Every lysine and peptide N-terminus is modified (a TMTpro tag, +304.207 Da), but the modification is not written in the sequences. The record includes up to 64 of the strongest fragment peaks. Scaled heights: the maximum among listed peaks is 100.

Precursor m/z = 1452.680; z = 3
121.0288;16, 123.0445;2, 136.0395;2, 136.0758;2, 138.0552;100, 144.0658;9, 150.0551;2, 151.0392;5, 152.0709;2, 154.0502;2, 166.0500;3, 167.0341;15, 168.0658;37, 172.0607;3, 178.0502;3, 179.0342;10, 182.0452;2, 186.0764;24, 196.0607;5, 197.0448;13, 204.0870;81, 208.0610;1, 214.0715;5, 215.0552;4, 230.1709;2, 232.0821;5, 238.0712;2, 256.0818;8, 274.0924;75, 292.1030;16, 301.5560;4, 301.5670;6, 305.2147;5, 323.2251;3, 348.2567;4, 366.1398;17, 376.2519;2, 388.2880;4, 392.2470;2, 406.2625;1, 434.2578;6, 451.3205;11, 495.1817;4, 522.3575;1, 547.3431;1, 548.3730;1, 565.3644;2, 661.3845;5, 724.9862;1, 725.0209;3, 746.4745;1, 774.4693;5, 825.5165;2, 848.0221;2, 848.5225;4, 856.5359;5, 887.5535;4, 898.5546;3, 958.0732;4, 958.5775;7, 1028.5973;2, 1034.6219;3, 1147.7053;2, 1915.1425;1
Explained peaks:
y1: 451.3205
y2: 565.3644
y4: 825.5165
b1: 434.2578
b2: 547.3431
b3: 661.3845
b4: 774.4693
b5: 887.5535
b6: 1034.6219
b7: 1147.7053
a1: 406.2625
a4: 746.4745
oxonium HexNAc fragment: 138.0552
oxonium HexNAc fragment: 144.0658
oxonium HexNAc-2H2O: 168.0658
oxonium HexNAc-H2O: 186.0764
oxonium HexNAc: 204.0870
oxonium NeuAc-H2O: 274.0924
oxonium NeuAc: 292.1030
oxonium HexHexNAc: 366.1398
Y0++: 856.5359
Y1++: 958.0732
Y1: 1915.1425
whole tag: 305.2147
Y1++ isotope: 958.5775
Match: ELNILFLN[Glycan:HexNAc6Hex7NeuAc1]K
Est. probability: 90%
Matched intensity: 73%
From protein: Cell adhesion molecule 2 (Cadm2, Q8BLQ9)
Neutral mass: 4355.018 Da
Residues whose order the peaks leave open: none

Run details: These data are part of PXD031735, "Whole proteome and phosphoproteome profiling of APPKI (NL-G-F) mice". Source species: Mus musculus. Experimental condition: material: brain. The digesting enzyme was trypsin. Acquisition: HCD on Q Exactive HF.